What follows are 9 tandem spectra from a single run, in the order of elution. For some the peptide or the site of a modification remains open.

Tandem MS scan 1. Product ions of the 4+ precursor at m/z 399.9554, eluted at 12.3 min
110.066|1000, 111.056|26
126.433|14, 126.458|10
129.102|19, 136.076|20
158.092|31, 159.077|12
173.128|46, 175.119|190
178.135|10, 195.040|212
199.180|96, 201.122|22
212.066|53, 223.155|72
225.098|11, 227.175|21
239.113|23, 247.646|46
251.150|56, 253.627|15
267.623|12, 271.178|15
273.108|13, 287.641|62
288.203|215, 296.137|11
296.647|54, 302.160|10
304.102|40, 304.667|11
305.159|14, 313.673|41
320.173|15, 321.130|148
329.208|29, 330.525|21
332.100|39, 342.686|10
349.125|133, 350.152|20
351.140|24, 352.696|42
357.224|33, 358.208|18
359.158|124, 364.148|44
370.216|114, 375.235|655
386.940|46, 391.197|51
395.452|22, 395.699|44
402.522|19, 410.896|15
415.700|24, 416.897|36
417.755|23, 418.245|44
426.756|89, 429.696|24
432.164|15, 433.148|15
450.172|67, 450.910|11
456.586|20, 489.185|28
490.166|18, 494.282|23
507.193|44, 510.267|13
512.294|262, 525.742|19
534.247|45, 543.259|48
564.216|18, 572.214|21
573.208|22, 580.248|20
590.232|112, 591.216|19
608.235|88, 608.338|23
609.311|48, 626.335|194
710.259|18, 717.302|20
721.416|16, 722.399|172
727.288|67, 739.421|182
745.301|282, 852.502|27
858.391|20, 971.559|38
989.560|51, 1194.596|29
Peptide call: N(-17.03)NHTGTHILNHSLR
Match probability: 35%
Alternatives: NN(-17.03)HTGTHILNHSLR (35%)
The site of the modification is ambiguous.
Ion assignments (first sequence): 175.119 = y1, 288.203 = y2, 375.235 = y3, 512.294 = y4, 626.335 = y5, 313.673 = y5++, 739.421 = y6, 370.216 = y6++, 852.502 = y7, 426.756 = y7++, 989.560 = y8, 330.525 = y8+++, 416.897 = y11+++, 212.066 = b2, 349.125 = b3, 450.172 = b4, 507.193 = b5, 608.235 = b6, 745.301 = b7, 858.391 = b8, 429.696 = b8++, 543.259 = b10++, 158.092 = y1-NH3, 271.178 = y2-NH3, 357.224 = y3-H2O, 358.208 = y3-NH3, 494.282 = y4-H2O, 247.646 = y4-H2O++, 609.311 = y5-NH3, 304.667 = y5-H2O++, 305.159 = y5-NH3++, 721.416 = y6-H2O, 722.399 = y6-NH3, 417.755 = y7-H2O++, 418.245 = y7-NH3++, 971.559 = y8-H2O, 195.040 = b2-NH3, 332.100 = b3-NH3, 432.164 = b4-H2O, 433.148 = b4-NH3, 489.185 = b5-H2O, 490.166 = b5-NH3, 590.232 = b6-H2O, 591.216 = b6-NH3, 727.288 = b7-H2O, 364.148 = b7-H2O++, 321.130 = a3, 580.248 = a6, 717.302 = a7, 395.452 = precursor-H2O++++, 395.699 = precursor-NH3++++, 159.077 = int TG, 173.128 = int SL-CO, 199.180 = int IL-CO, 201.122 = int SL, 223.155 = int HI-CO, 225.098 = int HS, 227.175 = int IL, 239.113 = int HT, 251.150 = int HI, 296.137 = int HTG

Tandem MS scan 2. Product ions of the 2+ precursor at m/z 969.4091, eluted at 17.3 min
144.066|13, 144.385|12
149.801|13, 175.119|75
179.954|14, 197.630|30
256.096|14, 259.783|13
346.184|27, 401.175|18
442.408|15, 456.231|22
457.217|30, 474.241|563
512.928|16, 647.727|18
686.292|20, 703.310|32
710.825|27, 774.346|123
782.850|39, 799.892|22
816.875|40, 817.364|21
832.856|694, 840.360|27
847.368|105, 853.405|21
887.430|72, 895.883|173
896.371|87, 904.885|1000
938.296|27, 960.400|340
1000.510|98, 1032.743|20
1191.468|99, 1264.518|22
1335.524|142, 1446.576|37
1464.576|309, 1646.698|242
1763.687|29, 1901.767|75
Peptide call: EDRC(+305.07)EIIANDQGNR
Match probability: 90%
Alternatives: none in contention
Ion assignments: 175.119 = y1, 346.184 = y3, 474.241 = y4, 703.310 = y6, 774.346 = y7, 887.430 = y8, 1000.510 = y9, 847.368 = y12++, 904.885 = y13++, 401.175 = b3, 938.296 = b5, 1464.576 = b10, 1763.687 = b13, 456.231 = y4-H2O, 457.217 = y4-NH3, 686.292 = y6-NH3, 895.883 = y13-H2O++, 896.371 = y13-NH3++, 1446.576 = b10-H2O, 960.400 = precursor-H2O++

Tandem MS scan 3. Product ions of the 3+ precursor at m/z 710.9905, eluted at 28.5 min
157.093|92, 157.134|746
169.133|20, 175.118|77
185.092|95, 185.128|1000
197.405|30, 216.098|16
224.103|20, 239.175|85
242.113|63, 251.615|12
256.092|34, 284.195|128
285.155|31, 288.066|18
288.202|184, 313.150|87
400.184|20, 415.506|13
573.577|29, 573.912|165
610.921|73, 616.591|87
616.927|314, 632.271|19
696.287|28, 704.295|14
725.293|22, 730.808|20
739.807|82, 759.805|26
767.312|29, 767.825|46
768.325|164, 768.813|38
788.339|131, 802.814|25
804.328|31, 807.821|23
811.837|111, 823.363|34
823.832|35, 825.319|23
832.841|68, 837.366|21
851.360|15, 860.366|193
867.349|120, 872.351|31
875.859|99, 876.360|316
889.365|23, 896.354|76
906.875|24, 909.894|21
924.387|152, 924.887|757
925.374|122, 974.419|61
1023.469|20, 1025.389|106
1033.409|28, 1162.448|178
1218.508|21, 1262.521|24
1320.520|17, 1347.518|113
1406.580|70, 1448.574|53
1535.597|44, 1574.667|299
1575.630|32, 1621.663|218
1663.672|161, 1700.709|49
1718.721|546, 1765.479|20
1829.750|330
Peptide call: AIVPSGASTGQHEAC(+305.07)ELR
Match probability: 85%
Alternatives: none in contention
Ion assignments: 175.118 = y1, 288.202 = y2, 825.319 = y4, 896.354 = y5, 1025.389 = y6, 1162.448 = y7, 1347.518 = y9, 1448.574 = y10, 1535.597 = y11, 768.325 = y11++, 1663.672 = y13, 875.859 = y14++, 924.387 = y15++, 616.591 = y15+++, 185.128 = b2, 284.195 = b3, 759.805 = y11-NH3++, 823.832 = y13-NH3++, 867.349 = y14-NH3++, 1829.750 = y15-H2O, 157.134 = a2, 185.092 = int PS, 216.098 = int SGA, 224.103 = int PSG-H2O, 242.113 = int PSG, 313.150 = int PSGA, 400.184 = int PSGAS

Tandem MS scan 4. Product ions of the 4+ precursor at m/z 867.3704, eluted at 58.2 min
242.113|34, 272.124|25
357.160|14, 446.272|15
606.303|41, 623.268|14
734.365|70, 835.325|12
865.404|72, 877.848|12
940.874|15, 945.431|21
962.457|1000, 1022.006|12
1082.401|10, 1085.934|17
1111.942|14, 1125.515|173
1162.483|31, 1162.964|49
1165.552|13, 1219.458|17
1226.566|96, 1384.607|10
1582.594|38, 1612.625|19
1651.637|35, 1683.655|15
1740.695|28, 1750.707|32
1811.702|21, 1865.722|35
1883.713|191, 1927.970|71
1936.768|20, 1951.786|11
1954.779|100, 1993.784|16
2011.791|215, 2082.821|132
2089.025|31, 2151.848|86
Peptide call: (+43.01)-SAANDDAQHEHTFDSVDAGASATYPMQC(+57.02)SALR
Match probability: 40%
Alternatives: none in contention
Ion assignments: 446.272 = y4, 606.303 = y5, 734.365 = y6, 865.404 = y7, 962.457 = y8, 1125.515 = y9, 1226.566 = y10, 1384.607 = y12, 1082.401 = b10, 1219.458 = b11, 1582.594 = b14, 835.325 = b15++, 1883.713 = b17, 1954.779 = b18, 2011.791 = b19, 2082.821 = b20, 945.431 = y8-NH3, 1651.637 = b15-H2O, 1750.707 = b16-H2O, 1865.722 = b17-H2O, 1936.768 = b18-H2O, 1993.784 = b19-H2O, 2151.848 = b21-H2O, 1111.942 = b22-H2O++, 1162.483 = b23-H2O++, 1162.964 = b23-NH3++, 357.160 = int PMQ

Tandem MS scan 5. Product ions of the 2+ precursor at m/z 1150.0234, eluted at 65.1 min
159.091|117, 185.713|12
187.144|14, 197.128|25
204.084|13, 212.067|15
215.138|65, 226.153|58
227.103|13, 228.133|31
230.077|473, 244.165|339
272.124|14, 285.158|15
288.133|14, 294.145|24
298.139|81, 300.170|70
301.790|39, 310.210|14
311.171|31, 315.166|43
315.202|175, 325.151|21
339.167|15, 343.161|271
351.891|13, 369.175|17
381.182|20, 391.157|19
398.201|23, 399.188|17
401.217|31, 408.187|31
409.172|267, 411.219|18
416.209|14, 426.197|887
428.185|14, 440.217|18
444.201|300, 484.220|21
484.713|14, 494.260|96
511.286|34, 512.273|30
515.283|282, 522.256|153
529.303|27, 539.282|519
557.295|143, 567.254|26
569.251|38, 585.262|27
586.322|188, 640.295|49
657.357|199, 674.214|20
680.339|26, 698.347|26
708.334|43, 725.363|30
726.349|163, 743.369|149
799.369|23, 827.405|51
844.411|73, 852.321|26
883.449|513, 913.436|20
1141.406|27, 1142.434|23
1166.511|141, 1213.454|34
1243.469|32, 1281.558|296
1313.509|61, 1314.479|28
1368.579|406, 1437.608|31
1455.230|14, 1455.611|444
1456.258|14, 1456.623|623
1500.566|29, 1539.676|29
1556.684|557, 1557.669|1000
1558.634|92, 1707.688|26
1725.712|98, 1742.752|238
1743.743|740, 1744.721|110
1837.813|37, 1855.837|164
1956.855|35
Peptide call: DNLTLWTSSDN(-17.03)GEPEAAAEAPK
Match probability: 70%
Alternatives: none in contention
Ion assignments: 244.165 = y2, 315.202 = y3, 515.283 = y5, 586.322 = y6, 657.357 = y7, 883.449 = y9, 1166.511 = y12, 1281.558 = y13, 1368.579 = y14, 1455.611 = y15, 1556.684 = y16, 1742.752 = y17, 1855.837 = y18, 1956.855 = y19, 230.077 = b2, 343.161 = b3, 444.201 = b4, 557.295 = b5, 743.369 = b6, 844.411 = b7, 226.153 = y2-H2O, 1437.608 = y15-H2O, 1725.712 = y17-NH3, 212.067 = b2-H2O, 325.151 = b3-H2O, 426.197 = b4-H2O, 539.282 = b5-H2O, 725.363 = b6-H2O, 726.349 = b6-NH3, 827.405 = b7-NH3, 913.436 = b8-H2O, 1837.813 = b18-H2O, 315.166 = a3, 187.144 = int LT-CO, 197.128 = int LT-H2O, 215.138 = int LT, 227.103 = int EP, 228.133 = int NL, 272.124 = int EAA, 288.133 = int WT, 298.139 = int PEA, 300.170 = int LW, 369.175 = int PEAA, 401.217 = int TLW, 159.091 = immonium W, 1456.623 = y15 13C

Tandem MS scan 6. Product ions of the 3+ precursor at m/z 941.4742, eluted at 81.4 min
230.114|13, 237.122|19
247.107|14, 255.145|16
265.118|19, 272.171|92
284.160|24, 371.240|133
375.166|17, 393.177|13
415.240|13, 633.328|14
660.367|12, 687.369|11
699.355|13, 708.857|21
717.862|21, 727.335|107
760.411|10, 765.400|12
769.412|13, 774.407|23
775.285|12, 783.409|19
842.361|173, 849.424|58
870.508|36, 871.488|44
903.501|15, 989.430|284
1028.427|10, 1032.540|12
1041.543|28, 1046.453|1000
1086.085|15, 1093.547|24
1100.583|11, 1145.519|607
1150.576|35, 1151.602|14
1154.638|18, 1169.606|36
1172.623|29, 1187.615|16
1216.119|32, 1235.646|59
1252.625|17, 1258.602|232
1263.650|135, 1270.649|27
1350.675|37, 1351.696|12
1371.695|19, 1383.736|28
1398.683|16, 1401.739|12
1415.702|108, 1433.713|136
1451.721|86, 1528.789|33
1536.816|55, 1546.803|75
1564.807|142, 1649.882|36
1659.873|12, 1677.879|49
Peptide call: YTQSGGVRPFGISTLIVGFDN(-17.03)GSDVPR
Match probability: 70%
Alternatives: none in contention
Ion assignments: 272.171 = y2, 371.240 = y3, 727.335 = y7, 842.361 = y8, 989.430 = y9, 1046.453 = y10, 1145.519 = y11, 1258.602 = y12, 1371.695 = y13, 265.118 = b2, 393.177 = b3, 849.424 = b8, 1093.547 = b10, 1263.650 = b12, 1350.675 = b13, 1451.721 = b14, 1564.807 = b15, 1677.879 = b16, 255.145 = y2-NH3, 1270.649 = y25-H2O++, 247.107 = b2-H2O, 375.166 = b3-H2O, 1433.713 = b14-H2O, 1546.803 = b15-H2O, 1659.873 = b16-H2O, 237.122 = a2, 1235.646 = a12, 1536.816 = a15, 230.114 = int TQ

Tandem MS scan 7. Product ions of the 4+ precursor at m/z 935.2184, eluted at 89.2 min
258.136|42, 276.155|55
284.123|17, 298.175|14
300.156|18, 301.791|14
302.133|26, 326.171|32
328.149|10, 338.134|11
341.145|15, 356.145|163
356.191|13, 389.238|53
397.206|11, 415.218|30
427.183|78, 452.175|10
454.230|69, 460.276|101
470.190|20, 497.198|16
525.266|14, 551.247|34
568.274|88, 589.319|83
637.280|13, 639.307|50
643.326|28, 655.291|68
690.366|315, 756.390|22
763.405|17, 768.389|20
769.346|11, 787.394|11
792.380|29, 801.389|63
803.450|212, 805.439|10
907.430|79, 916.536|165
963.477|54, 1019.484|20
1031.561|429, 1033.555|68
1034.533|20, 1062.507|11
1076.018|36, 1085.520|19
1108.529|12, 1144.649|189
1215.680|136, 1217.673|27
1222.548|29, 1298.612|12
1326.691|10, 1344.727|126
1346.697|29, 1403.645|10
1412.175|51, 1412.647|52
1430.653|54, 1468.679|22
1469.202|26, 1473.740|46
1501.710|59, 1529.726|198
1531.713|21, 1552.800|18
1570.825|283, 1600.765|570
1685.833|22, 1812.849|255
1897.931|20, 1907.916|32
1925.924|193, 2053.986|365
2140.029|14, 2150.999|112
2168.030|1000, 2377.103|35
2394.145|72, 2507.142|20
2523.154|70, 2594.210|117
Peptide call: KKYGQSAGNVGD(-18.01)EGGVAPDIQNPEEALDLITEAIEK
Match probability: 75%
Alternatives: KKYGQSAGNVGDE(-18.01)GGVAPDIQNPEEALDLITEAIEK (10%)
The site of the modification is ambiguous.
Ion assignments (first sequence): 276.155 = y2, 389.238 = y3, 460.276 = y4, 589.319 = y5, 690.366 = y6, 803.450 = y7, 916.536 = y8, 1031.561 = y9, 1144.649 = y10, 1215.680 = y11, 1344.727 = y12, 1570.825 = y14, 763.405 = b7, 1033.555 = b10, 1430.653 = b15, 1529.726 = b16, 1600.765 = b17, 1812.849 = b19, 1925.924 = b20, 963.477 = b20++, 2053.986 = b21, 2168.030 = b22, 2394.145 = b24, 2523.154 = b25, 2594.210 = b26, 1552.800 = y14-H2O, 1298.612 = b13-H2O, 1412.647 = b15-H2O, 792.380 = b17-NH3++, 1907.916 = b20-H2O, 2150.999 = b22-NH3, 1076.018 = b22-NH3++, 2377.103 = b24-NH3, 1897.931 = a20, 2140.029 = a22, 284.123 = int APD, 300.156 = int ALD, 302.133 = int TEA, 326.171 = int PDI, 338.134 = int PEE-H2O, 341.145 = int NPE, 356.145 = int PEE, 356.191 = int IQN, 397.206 = int APDI, 415.218 = int ITEA, 427.183 = int PEEA, 454.230 = int PDIQ, 470.190 = int NPEE, 568.274 = int PDIQN, 655.291 = int PEEALD

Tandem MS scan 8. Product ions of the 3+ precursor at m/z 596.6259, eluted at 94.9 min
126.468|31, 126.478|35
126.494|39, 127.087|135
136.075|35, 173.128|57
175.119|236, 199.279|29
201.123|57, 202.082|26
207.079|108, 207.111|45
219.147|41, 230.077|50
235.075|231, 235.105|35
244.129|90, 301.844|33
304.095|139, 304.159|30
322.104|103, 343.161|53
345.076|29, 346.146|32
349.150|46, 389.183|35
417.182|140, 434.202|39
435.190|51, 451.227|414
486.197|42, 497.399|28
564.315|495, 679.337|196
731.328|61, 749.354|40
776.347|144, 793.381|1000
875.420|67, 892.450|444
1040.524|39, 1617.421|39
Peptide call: AM(+31.99)SILNSFVNDIFER
Match probability: 85%
Alternatives: none in contention
Ion assignments: 175.119 = y1, 304.159 = y2, 451.227 = y3, 564.315 = y4, 679.337 = y5, 793.381 = y6, 892.450 = y7, 235.075 = b2, 322.104 = b3, 435.190 = b4, 749.354 = b7, 434.202 = y3-NH3, 776.347 = y6-NH3, 875.420 = y7-NH3, 304.095 = b3-H2O, 417.182 = b4-H2O, 731.328 = b7-H2O, 207.079 = a2, 173.128 = int SI-CO, 201.123 = int SI, 202.082 = int NS, 230.077 = int ND, 343.161 = int NDI, 349.150 = int NSF

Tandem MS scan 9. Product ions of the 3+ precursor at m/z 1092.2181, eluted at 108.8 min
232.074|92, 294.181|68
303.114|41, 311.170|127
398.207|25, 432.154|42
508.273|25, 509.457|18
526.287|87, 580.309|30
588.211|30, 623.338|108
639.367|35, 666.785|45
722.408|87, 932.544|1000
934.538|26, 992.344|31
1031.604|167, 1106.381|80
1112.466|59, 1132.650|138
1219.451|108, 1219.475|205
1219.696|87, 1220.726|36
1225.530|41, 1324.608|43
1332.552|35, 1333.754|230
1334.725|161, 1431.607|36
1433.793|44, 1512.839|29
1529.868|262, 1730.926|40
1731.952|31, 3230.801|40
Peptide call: AC(+57.02)AESC(+57.02)P(+15.99)EANILVISNPVNSTVPIVSEIFK
Match probability: 70%
Alternatives: none in contention
Ion assignments: 294.181 = y2, 623.338 = y5, 722.408 = y6, 932.544 = y8, 1031.604 = y9, 1132.650 = y10, 1219.696 = y11, 1333.754 = y12, 1529.868 = y14, 1730.926 = y16, 232.074 = b2, 303.114 = b3, 432.154 = b4, 992.344 = b9, 1106.381 = b10, 1219.475 = b11, 1332.552 = b12, 1431.607 = b13, 1512.839 = y14-NH3, 311.170 = int NPV, 526.287 = int PIVSE, 639.367 = int PIVSEI

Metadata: Species sampled: Sordaria macrospora. Digestion: trypsin.